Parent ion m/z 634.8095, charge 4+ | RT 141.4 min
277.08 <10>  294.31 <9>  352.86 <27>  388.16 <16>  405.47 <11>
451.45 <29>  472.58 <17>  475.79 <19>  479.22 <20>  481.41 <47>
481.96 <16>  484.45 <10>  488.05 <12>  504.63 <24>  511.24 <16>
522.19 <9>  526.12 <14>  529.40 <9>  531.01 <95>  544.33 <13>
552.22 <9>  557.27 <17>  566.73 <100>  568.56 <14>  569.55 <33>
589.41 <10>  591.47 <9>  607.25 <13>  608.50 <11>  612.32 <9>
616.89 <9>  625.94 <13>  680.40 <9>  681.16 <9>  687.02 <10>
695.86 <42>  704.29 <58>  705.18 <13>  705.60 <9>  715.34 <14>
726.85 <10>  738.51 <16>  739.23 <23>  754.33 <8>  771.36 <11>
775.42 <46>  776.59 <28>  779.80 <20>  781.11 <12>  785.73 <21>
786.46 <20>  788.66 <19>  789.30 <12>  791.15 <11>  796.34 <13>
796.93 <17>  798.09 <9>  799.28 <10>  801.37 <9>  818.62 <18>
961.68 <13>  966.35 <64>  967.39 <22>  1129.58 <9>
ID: (+304.21)-VENGAWVAFEYPDFQGQQF
Confidence in the match: confident
PTMs: a TMTpro tag on the N-terminus
Formula: C113[13C]7H163N25[15N]2O34
Theoretical neutral mass: 2535.2031 Da
Share of listed intensity explained: 33%
Bonds covered: 8 of 18
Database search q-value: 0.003
From protein: Beta-crystallin A2 (Cryba2, Q9JJV1)
Species: Mus musculus
Order taken from the database: V1-A5, A8-E10, P12-D13, G16-F19
Marked peaks: y2-NH3 (277.08), y4 (479.22), b6^2+ (481.41), b7^2+ (531.01), y5 (607.25), b4 or b10^2+ (704.29), y6 (754.33), b5 (775.42), b5 isotope (776.59), y8 (966.35), y8 isotope (967.39), y9 (1129.58)

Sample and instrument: Organism: Mus musculus. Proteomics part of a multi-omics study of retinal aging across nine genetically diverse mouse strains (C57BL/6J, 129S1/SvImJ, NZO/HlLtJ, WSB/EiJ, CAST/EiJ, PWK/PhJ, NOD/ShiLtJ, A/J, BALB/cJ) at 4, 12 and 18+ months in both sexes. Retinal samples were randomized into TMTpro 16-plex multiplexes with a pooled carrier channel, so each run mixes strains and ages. Experimental condition: material: retina; mixed conditions: nine mouse strains at 4, 12 and 18 months, both sexes, plus pooled carrier channel. Protein digestion was performed with trypsin. Spectra from Orbitrap Eclipse, fragmentation method CID. Low-resolution MS/MS; allow 0.5 m/z on fragment masses.